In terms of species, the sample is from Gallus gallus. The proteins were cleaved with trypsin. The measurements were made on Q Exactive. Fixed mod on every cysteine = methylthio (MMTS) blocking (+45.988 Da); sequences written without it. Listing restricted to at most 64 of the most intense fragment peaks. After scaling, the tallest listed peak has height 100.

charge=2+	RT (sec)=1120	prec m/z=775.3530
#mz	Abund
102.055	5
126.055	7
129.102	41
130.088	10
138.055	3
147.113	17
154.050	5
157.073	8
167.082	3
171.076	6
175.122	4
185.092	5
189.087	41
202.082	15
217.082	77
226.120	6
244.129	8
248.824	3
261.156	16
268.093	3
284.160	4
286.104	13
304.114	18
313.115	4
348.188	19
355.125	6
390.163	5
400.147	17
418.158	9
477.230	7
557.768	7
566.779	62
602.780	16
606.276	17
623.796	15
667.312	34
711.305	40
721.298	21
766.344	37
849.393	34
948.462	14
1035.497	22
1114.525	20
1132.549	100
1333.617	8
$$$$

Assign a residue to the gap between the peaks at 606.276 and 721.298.
The observed gap, 115.022, agrees with the residue mass of aspartate (D), 115.027.

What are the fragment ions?
ion	m/z
y1	147.113
y2	261.156
y3	348.188
y4	477.230
y5	606.276
y6	721.298
y7	849.393
y8	948.462
y9	1035.497
y10	1132.549
y10++	566.779
y11++	623.796
y12	1333.617
y12++	667.312
b2	217.082
b3	304.114
b4	418.158
y1-H2O	129.102
y1-NH3	130.088
y2-NH3	244.129
y10-H2O	1114.525
y10-H2O++	557.768
b3-H2O	286.104
b4-H2O	400.147
a2	189.087
a4	390.163
p-H2O++	766.344
internal-PS-H2O	167.082
internal-PS	185.092
internal-SN	202.082
internal-PSV	284.160
Imm-E	102.055

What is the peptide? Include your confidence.
SESNPSVKDEESNK
Assignment confidence: firm, 99%
Alternatives: none found

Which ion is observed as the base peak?
Ion: y10. m/z: 1132.549. Corresponds to the last 10 residues (PSVKDEESNK), charge 1+.

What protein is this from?
Trans-golgi network protein 2 (TGOLN2, A0A8V0ZD15), residues 43 to 56.

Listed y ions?
y1, y2, y3, y4, y5, y6, y7, y8, y9, y10, y11 and y12.